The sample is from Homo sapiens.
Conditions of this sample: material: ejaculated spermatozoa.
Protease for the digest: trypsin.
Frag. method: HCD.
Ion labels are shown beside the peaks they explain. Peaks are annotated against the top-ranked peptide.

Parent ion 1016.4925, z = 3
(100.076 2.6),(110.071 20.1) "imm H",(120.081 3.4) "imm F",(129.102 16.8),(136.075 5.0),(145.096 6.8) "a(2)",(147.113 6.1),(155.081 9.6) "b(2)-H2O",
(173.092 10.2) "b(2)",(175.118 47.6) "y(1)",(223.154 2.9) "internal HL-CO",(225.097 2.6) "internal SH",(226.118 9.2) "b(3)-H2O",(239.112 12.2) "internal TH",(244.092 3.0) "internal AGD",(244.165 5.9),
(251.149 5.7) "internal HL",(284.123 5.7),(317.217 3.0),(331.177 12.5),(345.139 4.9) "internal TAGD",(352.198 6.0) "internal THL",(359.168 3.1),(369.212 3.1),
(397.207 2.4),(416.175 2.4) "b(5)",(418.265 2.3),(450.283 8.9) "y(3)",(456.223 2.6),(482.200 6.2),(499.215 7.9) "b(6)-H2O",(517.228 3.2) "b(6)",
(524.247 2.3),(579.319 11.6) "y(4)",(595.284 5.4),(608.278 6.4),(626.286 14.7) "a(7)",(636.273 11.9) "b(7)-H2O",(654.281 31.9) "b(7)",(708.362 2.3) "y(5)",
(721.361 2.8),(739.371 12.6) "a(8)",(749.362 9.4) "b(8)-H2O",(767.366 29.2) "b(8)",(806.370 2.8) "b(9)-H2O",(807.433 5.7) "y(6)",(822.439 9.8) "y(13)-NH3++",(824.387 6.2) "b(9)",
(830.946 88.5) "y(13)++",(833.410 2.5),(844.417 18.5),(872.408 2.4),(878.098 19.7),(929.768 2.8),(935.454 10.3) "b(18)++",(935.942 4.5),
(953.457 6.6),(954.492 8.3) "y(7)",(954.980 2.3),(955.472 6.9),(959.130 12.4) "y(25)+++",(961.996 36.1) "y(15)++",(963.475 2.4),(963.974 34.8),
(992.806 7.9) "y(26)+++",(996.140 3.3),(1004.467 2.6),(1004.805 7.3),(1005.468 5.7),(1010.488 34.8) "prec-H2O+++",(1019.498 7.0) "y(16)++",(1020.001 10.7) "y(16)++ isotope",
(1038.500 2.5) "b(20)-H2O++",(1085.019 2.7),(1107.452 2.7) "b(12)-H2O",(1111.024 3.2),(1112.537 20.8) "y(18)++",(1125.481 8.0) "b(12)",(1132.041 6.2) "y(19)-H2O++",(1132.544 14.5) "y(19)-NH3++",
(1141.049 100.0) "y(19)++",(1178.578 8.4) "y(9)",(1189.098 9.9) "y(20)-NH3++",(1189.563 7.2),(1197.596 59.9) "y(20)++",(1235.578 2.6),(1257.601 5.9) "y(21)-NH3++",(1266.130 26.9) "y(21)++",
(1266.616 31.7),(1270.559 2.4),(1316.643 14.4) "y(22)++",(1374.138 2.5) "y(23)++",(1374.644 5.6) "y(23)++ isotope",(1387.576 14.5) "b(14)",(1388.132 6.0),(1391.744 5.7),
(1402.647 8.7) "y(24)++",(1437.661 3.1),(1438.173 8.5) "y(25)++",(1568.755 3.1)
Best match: ATAGDTHLGGEDFDNRLVSHFVEEFKR
Assignment confidence: 99%
Also possible: none close
Modified residues: none
Chemical formula: C133H199N39O44
Calculated monoisotopic mass: 3046.4533 Da
Precursor mass error: +0.8 ppm
Share of listed intensity explained: 75%
Backbone bonds with an ion: 19 of 26
Protein match: Heat shock 70 kDa protein 1-like (HSPA1L, P34931)
Position in protein: 223-249
Residues whose order the peaks leave open: G10-E11, F13-D14, N15-V18, S19-H20, F25-K26